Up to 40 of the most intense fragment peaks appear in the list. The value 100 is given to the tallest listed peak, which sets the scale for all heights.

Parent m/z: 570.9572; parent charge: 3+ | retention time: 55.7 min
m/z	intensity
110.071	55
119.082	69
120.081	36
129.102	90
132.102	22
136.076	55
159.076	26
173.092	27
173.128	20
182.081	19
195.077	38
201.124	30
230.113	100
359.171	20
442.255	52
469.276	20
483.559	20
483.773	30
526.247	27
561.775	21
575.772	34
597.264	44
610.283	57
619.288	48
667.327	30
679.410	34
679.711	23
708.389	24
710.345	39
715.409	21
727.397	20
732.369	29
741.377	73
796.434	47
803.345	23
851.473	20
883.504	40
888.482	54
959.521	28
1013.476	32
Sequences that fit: {"TQTAEDKEEPLHSII": "90%"}
Mods: none | Precursor error: +1.5 ppm | Bond coverage: 4 of 14 | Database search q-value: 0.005 | Protein's organism: Homo sapiens | Neutral mass: 1709.850 Da | Residues whose order the peaks leave open: T1-Q2, T3-E9, P10-L11, H12-I14
Peak labels:
110.071	55	imm H
119.082	69	none
120.081	36	none
129.102	90	none
132.102	22	y1
136.076	55	none
159.076	26	none
173.092	27	none
173.128	20	none
182.081	19	none
195.077	38	none
201.124	30	none
230.113	100	b2
359.171	20	none
442.255	52	none
469.276	20	y4
483.559	20	none
483.773	30	none
526.247	27	none
561.775	21	none
575.772	34	none
597.264	44	none
610.283	57	none
619.288	48	none
667.327	30	none
679.410	34	y6
679.711	23	none
708.389	24	none
710.345	39	none
715.409	21	none
727.397	20	none
732.369	29	y13-H2O²⁺
741.377	73	y13²⁺
796.434	47	none
803.345	23	none
851.473	20	none
883.504	40	none
888.482	54	none
959.521	28	none
1013.476	32	none

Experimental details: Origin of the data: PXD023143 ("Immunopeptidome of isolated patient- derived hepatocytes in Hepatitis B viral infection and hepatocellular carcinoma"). Species: Homo sapiens. Sample conditions: extract: HLA-I bound peptides (immunoprecipitation). No protease digestion was performed before the peptides were measured. For these measurements the instrument was Orbitrap Fusion Lumos and fragmentation was done by HCD.